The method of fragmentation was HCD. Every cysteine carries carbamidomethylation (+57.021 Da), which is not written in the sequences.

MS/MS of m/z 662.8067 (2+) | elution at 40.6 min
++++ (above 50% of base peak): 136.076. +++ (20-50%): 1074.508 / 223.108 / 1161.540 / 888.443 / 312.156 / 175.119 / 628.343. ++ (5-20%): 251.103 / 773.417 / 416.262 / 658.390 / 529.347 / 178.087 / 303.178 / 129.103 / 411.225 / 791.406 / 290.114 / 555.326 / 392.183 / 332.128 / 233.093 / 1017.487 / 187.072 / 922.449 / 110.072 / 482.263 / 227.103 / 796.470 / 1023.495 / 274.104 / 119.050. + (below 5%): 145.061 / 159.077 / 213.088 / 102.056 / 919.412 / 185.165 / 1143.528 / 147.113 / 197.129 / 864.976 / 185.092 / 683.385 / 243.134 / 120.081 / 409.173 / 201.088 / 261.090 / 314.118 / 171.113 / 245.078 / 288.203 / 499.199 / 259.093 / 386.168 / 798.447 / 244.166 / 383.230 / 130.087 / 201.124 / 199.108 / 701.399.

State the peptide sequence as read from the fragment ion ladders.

The precursor sits at m/z 662.8067 with charge 2+, so the neutral mass is 1323.599 Da.

y series | from C-terminus | start H2O + H+ (19.018):
y1 175.119: +156.101 = R
y2 303.178: +128.059 = Q
y3 416.262: +113.084 = L/I
y4 529.347: +113.085 = L/I
y5 658.390: +129.043 = E
y6 773.417: +115.027 = D
y7 888.443: +115.026 = D
y8 1017.487: +129.044 = E
y9 1074.508: +57.021 = G
y10 1161.540: +87.032 = S
Going from the last y ion to the whole peptide (MH+): 163.07 = Y

The peptide assignment is YSGEDDELLQR, for which the calculated mass is 1323.594 Da. The masses do not tell L from I, so that choice is not read from the ladders.

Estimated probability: 99%
Fragment assignments: 102.06 [immonium E], 136.08 [immonium Y], 145.06 [int SG], 159.08 [int GE-CO], 175.12 [y1], 187.07 [int GE], 223.11 [a2], 233.09 [b2-H2O], 243.13 [int EL], 245.08 [int ED], 251.10 [b2], 274.10 [int SGE], 290.11 [b3-H2O], 303.18 [y2], 416.26 [y3], 529.35 [y4], 658.39 [y5], 773.42 [y6], 888.44 [y7], 1017.49 [y8], 1074.51 [y9], 1143.53 [y10-H2O], 1161.54 [y10]